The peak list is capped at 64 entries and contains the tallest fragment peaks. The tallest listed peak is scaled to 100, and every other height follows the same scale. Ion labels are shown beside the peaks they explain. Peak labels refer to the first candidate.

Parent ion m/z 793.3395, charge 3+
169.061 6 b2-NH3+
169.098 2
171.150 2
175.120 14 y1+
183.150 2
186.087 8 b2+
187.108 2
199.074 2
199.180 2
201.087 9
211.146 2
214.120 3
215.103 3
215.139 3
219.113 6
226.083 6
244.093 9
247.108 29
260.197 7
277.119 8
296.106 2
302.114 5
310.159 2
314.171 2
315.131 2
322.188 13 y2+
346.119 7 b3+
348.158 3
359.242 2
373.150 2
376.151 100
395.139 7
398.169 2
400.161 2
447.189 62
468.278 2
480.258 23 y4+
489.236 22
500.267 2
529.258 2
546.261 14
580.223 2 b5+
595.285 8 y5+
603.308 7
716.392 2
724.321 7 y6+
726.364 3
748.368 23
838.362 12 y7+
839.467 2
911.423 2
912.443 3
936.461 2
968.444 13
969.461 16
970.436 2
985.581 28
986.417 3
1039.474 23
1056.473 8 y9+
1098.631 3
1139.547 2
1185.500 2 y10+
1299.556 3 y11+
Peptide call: GQC[Carbamidomethyl]YAWDVVNEAFNEDGTFR
ID confidence: confident, 99%
Molecular formula: C104H144N28O35S | Theoretical neutral mass: 2377.0070 Da | Intensity explained: 19% | Bonds covered: 12 of 19 | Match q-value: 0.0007 | From protein: Beta-xylanase (SMACR_08023, A0A8S8ZT13) | Species: Sordaria macrospora

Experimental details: Origin (species): Sordaria macrospora. Proximity labeling (BioID) with a smaller miniTurboID biotin ligase was tested in the filamentous fungus Sordaria macrospora, using the STRIPAK interactor SCI1 as bait. Strains expressing SCI1-TurboID, SCI1-miniTurboID (complementing a sci1 deletion) or free TurboID (control) were grown in three biological replicates, and biotinylated proteins were enriched and identified by label-free LC-MS. The sample: material: mycelium, biotin affinity-enriched proteins; medium: Biomalt maize medium. Enzyme used for proteolysis: trypsin. MS/MS acquired on Q Exactive HF. Note that fragments of known charge are reported as if singly charged.